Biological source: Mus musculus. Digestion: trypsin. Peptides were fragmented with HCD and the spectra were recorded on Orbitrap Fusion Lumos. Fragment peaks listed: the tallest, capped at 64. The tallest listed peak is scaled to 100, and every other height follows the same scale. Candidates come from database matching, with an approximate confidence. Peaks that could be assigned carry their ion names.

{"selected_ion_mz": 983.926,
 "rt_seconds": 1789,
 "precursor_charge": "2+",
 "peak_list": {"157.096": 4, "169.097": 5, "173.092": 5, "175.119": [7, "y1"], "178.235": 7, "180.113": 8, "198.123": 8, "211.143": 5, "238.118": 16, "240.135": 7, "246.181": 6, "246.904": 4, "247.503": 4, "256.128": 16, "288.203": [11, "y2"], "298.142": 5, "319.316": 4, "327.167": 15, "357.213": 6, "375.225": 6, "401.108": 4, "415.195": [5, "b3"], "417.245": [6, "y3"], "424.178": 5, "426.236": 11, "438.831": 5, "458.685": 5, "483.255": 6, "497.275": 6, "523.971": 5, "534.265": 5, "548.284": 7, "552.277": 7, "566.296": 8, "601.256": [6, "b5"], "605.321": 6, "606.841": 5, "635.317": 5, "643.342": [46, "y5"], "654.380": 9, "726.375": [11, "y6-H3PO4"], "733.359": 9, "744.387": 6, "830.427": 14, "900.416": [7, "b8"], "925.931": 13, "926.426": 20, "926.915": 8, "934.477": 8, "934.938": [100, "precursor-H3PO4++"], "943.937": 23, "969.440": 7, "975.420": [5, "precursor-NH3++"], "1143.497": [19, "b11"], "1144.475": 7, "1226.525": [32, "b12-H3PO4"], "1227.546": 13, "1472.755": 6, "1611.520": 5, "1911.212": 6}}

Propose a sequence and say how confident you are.
REEGEAVEAGDT(ph)PEELR [0.99]

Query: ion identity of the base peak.
The ion precursor-H3PO4++ accounts for m/z 934.938: the whole peptide after loss of phosphoric acid.